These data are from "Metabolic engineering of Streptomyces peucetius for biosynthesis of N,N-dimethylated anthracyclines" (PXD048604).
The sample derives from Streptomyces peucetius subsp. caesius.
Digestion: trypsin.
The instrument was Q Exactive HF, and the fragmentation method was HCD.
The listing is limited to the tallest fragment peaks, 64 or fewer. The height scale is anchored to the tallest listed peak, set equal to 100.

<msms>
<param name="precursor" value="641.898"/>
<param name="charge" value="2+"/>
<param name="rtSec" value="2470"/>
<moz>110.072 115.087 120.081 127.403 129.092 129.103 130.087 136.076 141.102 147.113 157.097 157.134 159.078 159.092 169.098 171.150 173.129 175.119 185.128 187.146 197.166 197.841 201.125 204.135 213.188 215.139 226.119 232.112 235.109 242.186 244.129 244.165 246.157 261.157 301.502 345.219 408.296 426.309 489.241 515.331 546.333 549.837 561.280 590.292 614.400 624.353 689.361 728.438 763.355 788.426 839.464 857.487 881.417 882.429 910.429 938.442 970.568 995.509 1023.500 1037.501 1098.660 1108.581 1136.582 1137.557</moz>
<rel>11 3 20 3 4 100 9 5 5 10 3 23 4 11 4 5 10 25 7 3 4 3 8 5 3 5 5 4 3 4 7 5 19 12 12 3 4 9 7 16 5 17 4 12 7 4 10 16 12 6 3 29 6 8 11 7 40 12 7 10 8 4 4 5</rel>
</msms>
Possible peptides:
1. AIKLENVGIAVR (99%)
Formula: C57H103N17O16
Share of listed intensity explained: 32%
Cleavages seen: 7 of 11
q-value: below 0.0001
Precursor neutral mass: 1281.781 Da
Residues the ladder does not order: A1-I2, G8-V11
Labelled peaks:
y9 970.568
y8 857.487
y1 175.119
a2 157.134
y10++ 549.837
y5 515.331
y7 728.438
b4 426.309
y10 1098.660
y6 614.400
b2 185.128
b11-NH3++ 546.333
b4-H2O 408.296
y8-H2O 839.464